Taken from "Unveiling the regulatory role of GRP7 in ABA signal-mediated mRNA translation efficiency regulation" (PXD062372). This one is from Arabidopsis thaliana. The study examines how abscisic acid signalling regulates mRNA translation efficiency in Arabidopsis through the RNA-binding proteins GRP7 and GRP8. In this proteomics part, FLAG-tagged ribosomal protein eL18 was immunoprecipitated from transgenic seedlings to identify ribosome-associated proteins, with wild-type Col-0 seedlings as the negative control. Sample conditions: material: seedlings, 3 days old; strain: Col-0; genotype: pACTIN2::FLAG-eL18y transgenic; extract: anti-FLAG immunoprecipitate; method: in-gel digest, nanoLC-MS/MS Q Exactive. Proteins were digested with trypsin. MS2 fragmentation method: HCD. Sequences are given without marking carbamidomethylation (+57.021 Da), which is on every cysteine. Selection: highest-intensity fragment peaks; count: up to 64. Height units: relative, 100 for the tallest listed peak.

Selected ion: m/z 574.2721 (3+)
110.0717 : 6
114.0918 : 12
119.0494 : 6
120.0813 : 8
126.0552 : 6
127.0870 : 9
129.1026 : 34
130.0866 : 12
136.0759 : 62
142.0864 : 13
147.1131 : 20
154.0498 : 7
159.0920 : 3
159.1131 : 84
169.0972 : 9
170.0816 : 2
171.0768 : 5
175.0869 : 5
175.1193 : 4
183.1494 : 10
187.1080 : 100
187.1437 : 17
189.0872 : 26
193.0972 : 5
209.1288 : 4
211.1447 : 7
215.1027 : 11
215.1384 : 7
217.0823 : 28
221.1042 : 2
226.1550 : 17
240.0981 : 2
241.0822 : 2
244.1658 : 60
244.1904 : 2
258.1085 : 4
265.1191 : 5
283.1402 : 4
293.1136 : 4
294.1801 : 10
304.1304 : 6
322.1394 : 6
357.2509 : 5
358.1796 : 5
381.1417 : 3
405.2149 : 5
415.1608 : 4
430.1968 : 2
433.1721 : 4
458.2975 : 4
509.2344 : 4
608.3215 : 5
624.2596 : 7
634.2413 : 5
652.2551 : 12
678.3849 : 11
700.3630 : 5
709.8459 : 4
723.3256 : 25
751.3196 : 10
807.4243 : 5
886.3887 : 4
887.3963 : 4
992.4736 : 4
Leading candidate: none found